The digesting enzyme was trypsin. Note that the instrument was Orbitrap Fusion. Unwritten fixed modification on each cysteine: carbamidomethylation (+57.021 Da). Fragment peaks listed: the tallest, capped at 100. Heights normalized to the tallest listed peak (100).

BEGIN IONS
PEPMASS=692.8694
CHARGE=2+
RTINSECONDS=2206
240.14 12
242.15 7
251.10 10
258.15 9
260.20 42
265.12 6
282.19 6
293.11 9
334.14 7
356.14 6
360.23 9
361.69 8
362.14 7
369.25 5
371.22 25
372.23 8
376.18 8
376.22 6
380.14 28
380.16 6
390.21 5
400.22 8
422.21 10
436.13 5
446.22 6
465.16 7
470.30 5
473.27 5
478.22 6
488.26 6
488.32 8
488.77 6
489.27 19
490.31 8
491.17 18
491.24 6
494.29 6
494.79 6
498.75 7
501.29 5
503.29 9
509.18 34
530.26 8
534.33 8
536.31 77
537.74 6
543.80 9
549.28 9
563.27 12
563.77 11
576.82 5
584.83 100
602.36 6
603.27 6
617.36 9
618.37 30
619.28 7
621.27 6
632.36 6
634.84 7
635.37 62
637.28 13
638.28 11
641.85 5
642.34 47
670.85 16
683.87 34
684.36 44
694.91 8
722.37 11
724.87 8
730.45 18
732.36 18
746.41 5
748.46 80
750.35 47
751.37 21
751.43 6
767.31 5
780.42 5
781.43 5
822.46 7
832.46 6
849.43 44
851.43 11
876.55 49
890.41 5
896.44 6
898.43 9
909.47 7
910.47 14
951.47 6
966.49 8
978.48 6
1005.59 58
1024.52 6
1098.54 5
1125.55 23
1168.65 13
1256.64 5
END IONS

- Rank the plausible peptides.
  #1 TDYEKLVFEIK (0.99)

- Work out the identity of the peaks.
  260.20,y(2)
536.31,y(4)
635.37,y(5)
748.46,y(6)
876.55,y(7)
1005.59,y(8)
503.29,y(8) 2+
1168.65,y(9)
584.83,y(9) 2+
642.34,y(10) 2+
380.14,b(3)
509.18,b(4)
637.28,b(5)
750.35,b(6)
849.43,b(7)
498.75,b(8) 2+
1125.55,b(9)
563.27,b(9) 2+
371.22,y(3)-H2O
617.36,y(5)-H2O
730.45,y(6)-H2O
494.29,y(8)-H2O 2+
494.79,y(8)-NH3 2+
362.14,b(3)-H2O
491.17,b(4)-H2O
619.28,b(5)-H2O
732.36,b(6)-H2O
978.48,b(8)-H2O
722.37,a(6)
683.87,parent-H2O 2+
684.36,parent-NH3 2+
293.11,int. YE
376.18,int. VFE
488.32,int. KLVF
489.27,int. LVFE

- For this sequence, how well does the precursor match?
  The m/z calculates to 692.8716, so the error is -3.1 ppm.